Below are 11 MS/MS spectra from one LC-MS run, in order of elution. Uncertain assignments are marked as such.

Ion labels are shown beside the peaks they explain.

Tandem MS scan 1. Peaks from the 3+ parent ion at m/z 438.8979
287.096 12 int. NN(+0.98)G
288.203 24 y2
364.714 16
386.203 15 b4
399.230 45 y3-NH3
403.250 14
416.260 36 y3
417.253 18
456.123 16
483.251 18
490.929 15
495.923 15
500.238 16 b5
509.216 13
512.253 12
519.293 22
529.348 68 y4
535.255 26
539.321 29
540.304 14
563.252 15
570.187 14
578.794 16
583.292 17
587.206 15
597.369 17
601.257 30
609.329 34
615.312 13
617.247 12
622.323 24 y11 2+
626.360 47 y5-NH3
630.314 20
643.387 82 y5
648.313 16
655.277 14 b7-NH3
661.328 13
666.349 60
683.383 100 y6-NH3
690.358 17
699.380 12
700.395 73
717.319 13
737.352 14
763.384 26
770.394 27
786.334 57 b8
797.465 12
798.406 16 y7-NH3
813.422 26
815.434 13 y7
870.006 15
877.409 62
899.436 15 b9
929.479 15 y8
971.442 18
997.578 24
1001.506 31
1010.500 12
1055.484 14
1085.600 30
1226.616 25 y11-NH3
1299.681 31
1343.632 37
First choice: AKDANN(+0.98)GNLQLR, probability 0.85; another sequence or form, probability 0.15
Cleavages seen: 7 of 11
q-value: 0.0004
Protein: Lupus La protein (SSB, P05455)
Location: 286-297
Order not fixed by the main ion series: K2-A4, N6-G7, L11-R12

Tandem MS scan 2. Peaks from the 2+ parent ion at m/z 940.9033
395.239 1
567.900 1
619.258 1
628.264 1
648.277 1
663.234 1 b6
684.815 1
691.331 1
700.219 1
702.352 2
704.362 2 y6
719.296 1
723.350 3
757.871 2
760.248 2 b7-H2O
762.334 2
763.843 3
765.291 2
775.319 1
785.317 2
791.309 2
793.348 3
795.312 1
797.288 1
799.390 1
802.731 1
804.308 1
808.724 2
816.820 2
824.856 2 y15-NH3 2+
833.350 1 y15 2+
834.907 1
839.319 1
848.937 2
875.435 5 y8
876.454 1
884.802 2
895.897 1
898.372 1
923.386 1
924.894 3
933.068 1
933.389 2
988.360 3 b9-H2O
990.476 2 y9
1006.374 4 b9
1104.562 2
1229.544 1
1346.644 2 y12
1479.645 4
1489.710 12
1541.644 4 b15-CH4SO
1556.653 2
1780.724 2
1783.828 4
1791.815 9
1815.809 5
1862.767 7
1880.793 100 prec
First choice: SQGDM(+15.99)QDLN(+0.98)GNNQSVTR, probability 0.75; another sequence or form, probability 0.25

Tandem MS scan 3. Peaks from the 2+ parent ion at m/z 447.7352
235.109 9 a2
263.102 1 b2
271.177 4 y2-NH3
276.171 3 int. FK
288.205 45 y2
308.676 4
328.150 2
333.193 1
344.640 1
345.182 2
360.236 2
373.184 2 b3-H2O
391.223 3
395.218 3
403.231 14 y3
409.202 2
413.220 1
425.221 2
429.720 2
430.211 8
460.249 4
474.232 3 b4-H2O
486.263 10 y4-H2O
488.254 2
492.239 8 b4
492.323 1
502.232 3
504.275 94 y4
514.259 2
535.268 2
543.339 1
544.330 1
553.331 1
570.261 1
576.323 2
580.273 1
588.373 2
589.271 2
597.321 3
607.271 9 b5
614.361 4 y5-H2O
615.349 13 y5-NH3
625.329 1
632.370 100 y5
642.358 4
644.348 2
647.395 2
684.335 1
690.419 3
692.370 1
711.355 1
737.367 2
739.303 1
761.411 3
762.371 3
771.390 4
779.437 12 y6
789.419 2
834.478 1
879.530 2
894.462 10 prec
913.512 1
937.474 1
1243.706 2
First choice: DFKTDLR, probability 0.99
Cleavages seen: 5 of 6
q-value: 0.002
Order not fixed by the main ion series: L6-R7

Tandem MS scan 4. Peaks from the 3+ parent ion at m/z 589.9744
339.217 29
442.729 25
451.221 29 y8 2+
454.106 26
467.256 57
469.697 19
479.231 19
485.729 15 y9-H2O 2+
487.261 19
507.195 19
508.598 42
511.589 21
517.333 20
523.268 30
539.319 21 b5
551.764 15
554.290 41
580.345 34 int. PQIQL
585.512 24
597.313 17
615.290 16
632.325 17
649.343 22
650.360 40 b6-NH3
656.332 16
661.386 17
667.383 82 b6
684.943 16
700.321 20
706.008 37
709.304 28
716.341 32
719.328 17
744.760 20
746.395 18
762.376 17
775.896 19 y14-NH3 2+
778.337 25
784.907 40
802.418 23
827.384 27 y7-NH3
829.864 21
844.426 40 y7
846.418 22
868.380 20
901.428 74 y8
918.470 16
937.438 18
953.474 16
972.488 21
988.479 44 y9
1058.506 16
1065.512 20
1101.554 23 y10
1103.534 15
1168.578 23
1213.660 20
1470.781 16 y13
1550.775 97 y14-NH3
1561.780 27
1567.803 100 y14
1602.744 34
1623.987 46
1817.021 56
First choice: ISPQIQLSGQT(-18.01)EQTQK, probability 0.20; ISPQIQLSGQTE(-18.01)QTQK, probability 0.10; ISPQIQLSGQTEQT(-18.01)QK, probability 0.05; another sequence or form, probability 0.65
Too few site-determining ions to place the modification firmly.

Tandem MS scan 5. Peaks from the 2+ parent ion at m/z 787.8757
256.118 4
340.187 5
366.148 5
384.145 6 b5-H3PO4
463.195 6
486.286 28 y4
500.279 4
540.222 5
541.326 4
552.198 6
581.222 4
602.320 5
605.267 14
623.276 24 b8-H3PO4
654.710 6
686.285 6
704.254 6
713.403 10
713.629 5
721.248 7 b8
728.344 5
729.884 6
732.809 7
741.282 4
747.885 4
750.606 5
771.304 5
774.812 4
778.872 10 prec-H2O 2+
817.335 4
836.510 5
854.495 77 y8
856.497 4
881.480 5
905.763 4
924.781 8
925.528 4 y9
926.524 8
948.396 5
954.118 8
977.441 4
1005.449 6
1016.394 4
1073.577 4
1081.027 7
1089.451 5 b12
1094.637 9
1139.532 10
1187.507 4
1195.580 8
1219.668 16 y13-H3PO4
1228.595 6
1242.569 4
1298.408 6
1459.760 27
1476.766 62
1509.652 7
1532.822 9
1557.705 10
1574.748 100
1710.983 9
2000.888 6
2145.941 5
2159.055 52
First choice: EGAGS(+79.97)PAAPGTLPLEK, probability 0.80; another sequence or form, probability 0.20

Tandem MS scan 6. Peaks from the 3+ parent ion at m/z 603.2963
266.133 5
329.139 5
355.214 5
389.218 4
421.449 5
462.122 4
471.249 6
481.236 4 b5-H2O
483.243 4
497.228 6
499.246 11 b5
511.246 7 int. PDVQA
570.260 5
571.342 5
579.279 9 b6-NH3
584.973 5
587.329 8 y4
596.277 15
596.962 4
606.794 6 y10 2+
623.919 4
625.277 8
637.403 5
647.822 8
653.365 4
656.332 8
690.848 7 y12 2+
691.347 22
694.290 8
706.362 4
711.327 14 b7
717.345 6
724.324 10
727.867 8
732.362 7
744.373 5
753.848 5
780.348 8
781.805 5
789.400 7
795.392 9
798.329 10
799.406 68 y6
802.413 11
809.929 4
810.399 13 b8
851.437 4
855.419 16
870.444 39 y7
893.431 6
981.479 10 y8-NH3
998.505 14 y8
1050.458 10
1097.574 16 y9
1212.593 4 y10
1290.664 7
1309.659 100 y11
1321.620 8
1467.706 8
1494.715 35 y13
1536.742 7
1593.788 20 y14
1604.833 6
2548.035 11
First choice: VDVNAPDVQAPDW(+3.99)HLK, probability 0.85; another sequence or form, probability 0.15
Cleavages seen: 10 of 15
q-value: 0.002
Protein: Neuroblast differentiation-associated protein AHNAK (AHNAK, Q09666)
Location: 2494-2509
Order not fixed by the main ion series: V1-D2, P11-D12, W13-K16

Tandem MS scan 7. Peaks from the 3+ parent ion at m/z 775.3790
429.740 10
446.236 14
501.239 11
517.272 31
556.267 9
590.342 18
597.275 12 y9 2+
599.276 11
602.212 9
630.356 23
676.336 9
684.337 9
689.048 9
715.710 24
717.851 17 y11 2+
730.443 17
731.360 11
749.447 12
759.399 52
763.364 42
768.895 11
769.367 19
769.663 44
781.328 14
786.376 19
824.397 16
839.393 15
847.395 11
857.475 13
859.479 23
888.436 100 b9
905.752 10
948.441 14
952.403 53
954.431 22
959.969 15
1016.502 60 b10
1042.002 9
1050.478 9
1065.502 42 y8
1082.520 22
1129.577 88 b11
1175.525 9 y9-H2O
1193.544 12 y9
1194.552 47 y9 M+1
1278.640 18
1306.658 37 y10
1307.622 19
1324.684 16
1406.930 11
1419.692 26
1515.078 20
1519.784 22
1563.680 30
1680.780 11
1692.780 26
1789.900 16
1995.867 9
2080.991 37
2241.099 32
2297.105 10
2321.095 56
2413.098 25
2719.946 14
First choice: GLISPSDFAQLQKYM(+15.99)EYSTK with an M+2 precursor, probability 0.45; another sequence or form, probability 0.55

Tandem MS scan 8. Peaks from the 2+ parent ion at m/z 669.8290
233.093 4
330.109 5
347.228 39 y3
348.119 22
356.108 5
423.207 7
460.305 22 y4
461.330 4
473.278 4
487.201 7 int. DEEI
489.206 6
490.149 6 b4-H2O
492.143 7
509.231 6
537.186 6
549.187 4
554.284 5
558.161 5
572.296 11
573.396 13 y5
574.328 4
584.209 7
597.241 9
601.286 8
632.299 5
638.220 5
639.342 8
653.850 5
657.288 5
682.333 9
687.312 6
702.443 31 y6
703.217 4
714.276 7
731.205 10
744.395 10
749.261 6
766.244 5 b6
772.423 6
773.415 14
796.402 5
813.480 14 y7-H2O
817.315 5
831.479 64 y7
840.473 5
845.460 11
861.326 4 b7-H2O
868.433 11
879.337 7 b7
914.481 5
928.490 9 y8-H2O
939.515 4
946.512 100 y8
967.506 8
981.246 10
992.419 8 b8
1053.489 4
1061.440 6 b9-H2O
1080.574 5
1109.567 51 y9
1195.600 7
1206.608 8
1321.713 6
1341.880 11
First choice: N(+0.98)NYDEEIISLK, probability 0.80; NN(+0.98)YDEEIISLK, probability 0.15
Too few site-determining ions to place the modification firmly.
Protein: Desmoplakin (DSP, P15924)
Location: 1353-1363

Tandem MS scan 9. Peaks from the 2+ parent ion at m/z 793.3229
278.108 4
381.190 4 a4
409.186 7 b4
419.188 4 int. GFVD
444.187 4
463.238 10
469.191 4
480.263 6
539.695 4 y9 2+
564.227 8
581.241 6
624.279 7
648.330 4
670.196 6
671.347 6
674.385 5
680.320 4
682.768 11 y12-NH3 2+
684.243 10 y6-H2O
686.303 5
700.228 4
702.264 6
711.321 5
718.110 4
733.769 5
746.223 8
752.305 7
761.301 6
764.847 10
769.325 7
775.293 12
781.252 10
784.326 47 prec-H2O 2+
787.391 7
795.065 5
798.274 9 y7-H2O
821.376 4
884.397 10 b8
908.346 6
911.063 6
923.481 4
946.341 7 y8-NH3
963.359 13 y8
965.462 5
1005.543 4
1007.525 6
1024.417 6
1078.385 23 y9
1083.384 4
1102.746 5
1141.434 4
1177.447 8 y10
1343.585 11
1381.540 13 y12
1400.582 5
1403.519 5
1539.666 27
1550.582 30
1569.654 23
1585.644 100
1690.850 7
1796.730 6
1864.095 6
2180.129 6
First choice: GFGFVDFNSEEDAK and an aluminium ion in place of three protons (+23.958 Da), position not fixed by the fragments, probability 0.40; another sequence or form, probability 0.60

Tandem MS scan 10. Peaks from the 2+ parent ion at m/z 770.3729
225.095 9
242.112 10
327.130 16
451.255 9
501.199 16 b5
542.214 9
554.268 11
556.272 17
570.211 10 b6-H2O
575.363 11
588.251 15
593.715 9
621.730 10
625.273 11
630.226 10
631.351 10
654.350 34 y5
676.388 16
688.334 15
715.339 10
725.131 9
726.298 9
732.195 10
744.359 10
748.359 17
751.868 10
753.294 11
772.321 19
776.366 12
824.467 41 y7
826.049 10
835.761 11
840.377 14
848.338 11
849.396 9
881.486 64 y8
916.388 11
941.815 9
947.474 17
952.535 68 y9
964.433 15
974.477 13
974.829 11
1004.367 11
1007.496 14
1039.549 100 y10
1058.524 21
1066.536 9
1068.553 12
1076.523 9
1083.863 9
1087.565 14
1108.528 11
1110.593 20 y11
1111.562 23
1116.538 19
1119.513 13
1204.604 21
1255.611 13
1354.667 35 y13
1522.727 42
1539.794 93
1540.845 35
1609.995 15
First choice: GQDEASAGGIW(+3.99)GFIK, probability 0.70; another sequence or form, probability 0.30

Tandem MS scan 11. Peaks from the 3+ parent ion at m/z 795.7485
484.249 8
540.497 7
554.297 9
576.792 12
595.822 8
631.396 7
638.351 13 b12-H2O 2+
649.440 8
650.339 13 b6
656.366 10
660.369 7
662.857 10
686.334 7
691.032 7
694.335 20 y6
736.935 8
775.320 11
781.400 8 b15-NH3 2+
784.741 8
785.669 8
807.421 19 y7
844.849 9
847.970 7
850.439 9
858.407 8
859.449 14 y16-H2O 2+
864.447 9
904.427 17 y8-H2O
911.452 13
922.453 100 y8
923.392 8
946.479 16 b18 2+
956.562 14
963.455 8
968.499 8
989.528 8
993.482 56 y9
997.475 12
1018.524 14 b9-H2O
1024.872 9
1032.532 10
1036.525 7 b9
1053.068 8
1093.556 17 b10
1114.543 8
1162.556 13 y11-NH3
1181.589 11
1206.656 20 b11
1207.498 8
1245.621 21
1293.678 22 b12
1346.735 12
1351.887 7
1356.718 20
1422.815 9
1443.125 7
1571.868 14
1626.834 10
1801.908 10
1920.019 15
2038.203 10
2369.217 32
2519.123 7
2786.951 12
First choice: LKGYTSW(+15.99)AIGLSVADLAESIM(+15.99)K, probability 0.35; another sequence or form, probability 0.65

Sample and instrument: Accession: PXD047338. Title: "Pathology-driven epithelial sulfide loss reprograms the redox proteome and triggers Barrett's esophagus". Sample: Homo sapiens. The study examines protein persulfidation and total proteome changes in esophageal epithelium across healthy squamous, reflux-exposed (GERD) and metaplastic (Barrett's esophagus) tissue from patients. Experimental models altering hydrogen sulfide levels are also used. The sample: material: esophageal biopsy. Enzyme used for proteolysis: trypsin. Recorded on timsTOF Pro 2.